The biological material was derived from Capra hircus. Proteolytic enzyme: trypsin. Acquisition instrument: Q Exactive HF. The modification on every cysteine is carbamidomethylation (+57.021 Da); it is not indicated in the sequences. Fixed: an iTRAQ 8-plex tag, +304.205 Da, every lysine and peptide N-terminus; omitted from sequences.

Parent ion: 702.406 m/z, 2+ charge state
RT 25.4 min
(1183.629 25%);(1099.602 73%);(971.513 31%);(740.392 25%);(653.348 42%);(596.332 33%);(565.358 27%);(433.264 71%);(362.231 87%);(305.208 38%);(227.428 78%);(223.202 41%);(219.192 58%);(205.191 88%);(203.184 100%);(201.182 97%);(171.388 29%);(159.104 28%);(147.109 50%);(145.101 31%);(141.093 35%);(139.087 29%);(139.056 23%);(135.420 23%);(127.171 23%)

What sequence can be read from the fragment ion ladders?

Precursor m/z 702.406 at 2+ works out to 1402.797 Da neutral mass.

We read the b series from the N-terminus, starting from a proton (1.007):
b1 362.231: +361.224 = G with the terminal +304.21
b2 433.264: +71.033 = A
b3 596.332: +163.068 = Y
b4 653.348: +57.016 = G
b5 740.392: +87.044 = S
Last b ion to whole peptide (MH+, less water): 645.40 = an unassigned stretch

The steps fix GAYGS[gap 645.40], where a mass stands for residues that they leave open.

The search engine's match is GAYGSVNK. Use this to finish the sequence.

645.40 = VNK(+304.21) (calculated 645.412)
Peptide mass: 1402.803 Da (calculated).

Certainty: firm, 98%
Assignments: b1 at 362.23, b2 at 433.26, b4 at 653.35, whole tag at 305.21, b3 at 596.33, y2 at 565.36, b5 at 740.39